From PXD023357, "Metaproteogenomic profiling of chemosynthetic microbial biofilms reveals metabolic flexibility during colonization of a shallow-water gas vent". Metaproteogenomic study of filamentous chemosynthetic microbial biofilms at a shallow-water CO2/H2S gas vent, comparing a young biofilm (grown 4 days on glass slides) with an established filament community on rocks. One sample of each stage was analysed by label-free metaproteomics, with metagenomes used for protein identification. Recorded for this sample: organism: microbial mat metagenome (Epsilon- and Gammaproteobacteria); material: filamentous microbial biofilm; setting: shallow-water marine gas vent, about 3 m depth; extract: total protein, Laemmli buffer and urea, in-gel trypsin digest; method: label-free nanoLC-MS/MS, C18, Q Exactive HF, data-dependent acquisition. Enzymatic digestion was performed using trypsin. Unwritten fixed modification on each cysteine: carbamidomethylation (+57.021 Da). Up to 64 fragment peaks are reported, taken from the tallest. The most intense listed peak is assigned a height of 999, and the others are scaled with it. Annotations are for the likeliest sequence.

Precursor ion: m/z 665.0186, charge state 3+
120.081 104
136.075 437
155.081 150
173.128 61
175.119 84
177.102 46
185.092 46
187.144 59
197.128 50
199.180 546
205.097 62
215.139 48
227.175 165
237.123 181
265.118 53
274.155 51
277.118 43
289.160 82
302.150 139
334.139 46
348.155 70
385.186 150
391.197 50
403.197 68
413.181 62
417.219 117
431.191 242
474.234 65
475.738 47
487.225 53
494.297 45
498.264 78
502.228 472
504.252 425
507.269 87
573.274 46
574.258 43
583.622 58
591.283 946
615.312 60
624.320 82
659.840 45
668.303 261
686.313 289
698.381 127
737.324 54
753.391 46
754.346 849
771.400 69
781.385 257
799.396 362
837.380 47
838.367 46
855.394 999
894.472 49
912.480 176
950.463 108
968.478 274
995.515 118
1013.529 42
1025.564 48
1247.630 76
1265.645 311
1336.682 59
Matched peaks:
| m/z | ion |
|---|---|
| 175.119 | y1 +R |
| 289.160 | y2 +N |
| 417.219 | y3 +Q |
| 504.252 | y4 +S |
| 591.283 | y5 +S |
| 754.346 | y6 +Y |
| 855.394 | y7 +T |
| 968.478 | y8 +L |
| 1265.645 | y11 +PSI |
| 1336.682 | y12 +A |
| 227.175 | b2 +LI |
| 912.480 | b9 |
| 1025.564 | b10 +I |
| 487.225 | y4-NH3 |
| 573.274 | y5-H2O |
| 574.258 | y5-NH3 |
| 737.324 | y6-NH3 |
| 837.380 | y7-H2O |
| 838.367 | y7-NH3 |
| 950.463 | y8-H2O |
| 475.738 | y8-H2O²⁺ |
| 1247.630 | y11-H2O |
| 624.320 | y11-H2O²⁺ |
| 659.840 | y12-H2O²⁺ |
| 894.472 | b9-H2O |
| 199.180 | a2 |
| 155.081 | internal PG |
| 177.102 | internal GF-CO |
| 185.092 | internal PS |
| 187.144 | internal LT-CO |
| 197.128 | internal LT-H2O |
| 205.097 | internal GF |
| 215.139 | internal LT |
| 237.123 | internal TY-CO |
| 265.118 | internal TY |
| 277.118 | internal FE |
| 302.150 | internal PGF |
| 334.139 | internal GFE |
| 348.155 | internal FEA |
| 431.191 | internal PGFE |
| 502.228 | internal PGFEA |
| 120.081 | F immonium |
| 136.075 | Y immonium |
Best candidate: LIPGFEAPSILTYSSQNR
Conf.: 99%
Other possibilities: -
PTMs: none
Chemical formula: C90H141N23O28
Error: +1.2 ppm
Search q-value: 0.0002
Order taken from the database: P3-E6, P8-S9